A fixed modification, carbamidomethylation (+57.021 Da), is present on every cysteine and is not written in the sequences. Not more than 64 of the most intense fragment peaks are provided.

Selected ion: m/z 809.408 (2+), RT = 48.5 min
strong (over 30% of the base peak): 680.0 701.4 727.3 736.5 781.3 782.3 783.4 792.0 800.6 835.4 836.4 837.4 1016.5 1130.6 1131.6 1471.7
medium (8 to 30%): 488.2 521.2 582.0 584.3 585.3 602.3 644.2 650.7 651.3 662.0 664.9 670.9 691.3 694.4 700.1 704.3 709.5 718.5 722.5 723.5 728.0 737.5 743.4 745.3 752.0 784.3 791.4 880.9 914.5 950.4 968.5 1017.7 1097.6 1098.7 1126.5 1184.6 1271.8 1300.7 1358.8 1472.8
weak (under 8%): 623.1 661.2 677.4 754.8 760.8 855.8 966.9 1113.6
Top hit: TDTGINPRIESSSLQ (almost certain, 99%)
Bonds covered: 10 of 14 | Observed mass: 1616.801 Da
Marked peaks: 1130.6 y10+; 1016.5 y9+; 736.5 b14++; 800.6 precursor-H2O++; 1471.7 b14+; 701.4 y13++; 1131.6 y10+ 13C; 680.0 b13++; 1097.6 b10+; 1358.8 b13+; 602.3 b6+; 1184.6 b11+; 488.2 b5+; 968.5 b9+; 1472.8 b14+ 13C; 1271.8 b12+; 1098.7 b10+ 13C; 584.3 b6-H2O+; 521.2 y5+; 1300.7 y12+; 1113.6 y10-NH3+

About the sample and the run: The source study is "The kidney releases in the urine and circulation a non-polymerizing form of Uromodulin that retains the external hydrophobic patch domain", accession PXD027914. Sample from Homo sapiens. Recorded for this sample: method: Orbitrap Fusion Lumos, chymotrypsin digest, CID. Protease: chymotrypsin. The technique used to fragment the peptides was CID. Low-resolution MS/MS; allow 0.5 m/z on fragment masses.